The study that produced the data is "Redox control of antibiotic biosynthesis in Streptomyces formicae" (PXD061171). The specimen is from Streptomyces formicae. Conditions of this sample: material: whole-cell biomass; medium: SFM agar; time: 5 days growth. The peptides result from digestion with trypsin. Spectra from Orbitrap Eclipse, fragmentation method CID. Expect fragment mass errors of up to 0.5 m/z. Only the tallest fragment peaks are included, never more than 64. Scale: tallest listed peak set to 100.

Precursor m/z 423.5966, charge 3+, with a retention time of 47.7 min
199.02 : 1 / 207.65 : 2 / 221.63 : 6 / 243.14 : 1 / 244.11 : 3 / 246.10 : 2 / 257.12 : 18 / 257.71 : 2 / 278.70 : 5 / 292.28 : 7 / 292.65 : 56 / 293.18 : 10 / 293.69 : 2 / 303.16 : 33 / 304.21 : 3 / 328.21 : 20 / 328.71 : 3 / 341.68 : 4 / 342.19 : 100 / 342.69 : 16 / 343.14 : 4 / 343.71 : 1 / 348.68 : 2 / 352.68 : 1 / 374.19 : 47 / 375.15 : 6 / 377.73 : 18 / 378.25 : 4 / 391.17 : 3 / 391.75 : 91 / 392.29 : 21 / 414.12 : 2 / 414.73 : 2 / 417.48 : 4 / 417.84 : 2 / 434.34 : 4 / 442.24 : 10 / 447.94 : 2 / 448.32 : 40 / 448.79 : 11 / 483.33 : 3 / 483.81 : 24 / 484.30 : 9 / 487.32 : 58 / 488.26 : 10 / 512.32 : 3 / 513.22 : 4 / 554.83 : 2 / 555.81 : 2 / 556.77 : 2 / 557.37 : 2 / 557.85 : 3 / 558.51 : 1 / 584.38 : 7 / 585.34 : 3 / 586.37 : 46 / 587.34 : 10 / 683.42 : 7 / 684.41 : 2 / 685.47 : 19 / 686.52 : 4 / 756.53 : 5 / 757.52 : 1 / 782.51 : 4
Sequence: [+304.2071]-HAAVVLAGAR
Reliability: almost certain
Next best: none found
Elemental formula: C50[13C]7H98N16[15N]2O14 | Bonds covered: 8 of 9 | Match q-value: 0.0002 | Protein: Phenylalanine--tRNA ligase beta subunit (pheT, A0A291Q3X9) | Organism: Streptomyces formicae | Neutral mass: 1267.768 Da | Order not fixed by the main ion series: A9-R10
Fragment annotation: 221.63 -> b1^2 | 244.11 -> y5^2 | 257.12 -> b2^2 | 292.65 -> b3^2 | 303.16 -> y3 | 342.19 -> b4^2 | 374.19 -> y4 | 375.15 -> y4 iso1 | 391.75 -> b5^2 | 442.24 -> b1 | 448.32 -> b6^2 | 483.81 -> b7^2 | 487.32 -> y5 | 488.26 -> y5 iso1 | 512.32 -> b8^2 | 513.22 -> b2 | 584.38 -> b3 | 585.34 -> b3 iso1 | 586.37 -> y6 | 587.34 -> y6 iso1 | 683.42 -> b4 | 684.41 -> b4 iso1 | 685.47 -> y7 | 686.52 -> y7 iso1 | 756.53 -> y8 | 757.52 -> y8 iso1 | 782.51 -> b5